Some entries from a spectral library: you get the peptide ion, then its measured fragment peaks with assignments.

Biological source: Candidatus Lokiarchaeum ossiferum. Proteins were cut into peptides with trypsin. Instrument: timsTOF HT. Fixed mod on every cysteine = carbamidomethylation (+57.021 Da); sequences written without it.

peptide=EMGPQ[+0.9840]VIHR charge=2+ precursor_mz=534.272
MZ 227.095 INT 10
MZ 233.099 INT 16
MZ 243.076 INT 20 (b2-H2O+)
MZ 244.161 INT 11
MZ 270.139 INT 11
MZ 295.150 INT 20 (y2-NH3+)
MZ 312.177 INT 39 (y2+)
MZ 326.166 INT 19
MZ 367.163 INT 9
MZ 375.716 INT 23 (y6++)
MZ 375.723 INT 19
MZ 395.724 INT 11
MZ 398.267 INT 12
MZ 404.228 INT 67 (y7++)
MZ 408.220 INT 9
MZ 414.196 INT 11
MZ 425.260 INT 53 (y3+)
MZ 442.764 INT 12
MZ 453.696 INT 9
MZ 459.671 INT 10
MZ 469.744 INT 47 (y8++)
MZ 471.689 INT 10
MZ 485.726 INT 11
MZ 493.207 INT 13
MZ 516.212 INT 13
MZ 516.757 INT 9
MZ 517.274 INT 11
MZ 524.329 INT 73 (y4+)
MZ 525.267 INT 100 (prec-H2O++)
MZ 525.319 INT 10
MZ 525.339 INT 13
MZ 525.753 INT 9 (prec-NH3++)
MZ 526.205 INT 15
MZ 526.228 INT 11
MZ 526.250 INT 27
MZ 526.262 INT 10
MZ 635.355 INT 35
MZ 643.276 INT 9 (b6+)
MZ 653.371 INT 21 (y5+)
MZ 653.401 INT 15
MZ 739.356 INT 9
MZ 744.335 INT 9
MZ 749.431 INT 9
MZ 749.452 INT 11
MZ 750.427 INT 58 (y6+)
MZ 766.320 INT 11
MZ 767.319 INT 14
MZ 773.360 INT 10
MZ 775.235 INT 12
MZ 776.224 INT 10
MZ 782.452 INT 9
MZ 793.254 INT 24
MZ 806.456 INT 43
MZ 806.470 INT 10
MZ 807.421 INT 20
MZ 807.444 INT 98 (y7+)
MZ 807.460 INT 43
MZ 826.386 INT 13
MZ 826.430 INT 12
MZ 867.359 INT 15
MZ 867.378 INT 20
MZ 876.406 INT 9
MZ 922.344 INT 10
MZ 937.494 INT 10
Est. probability: 99%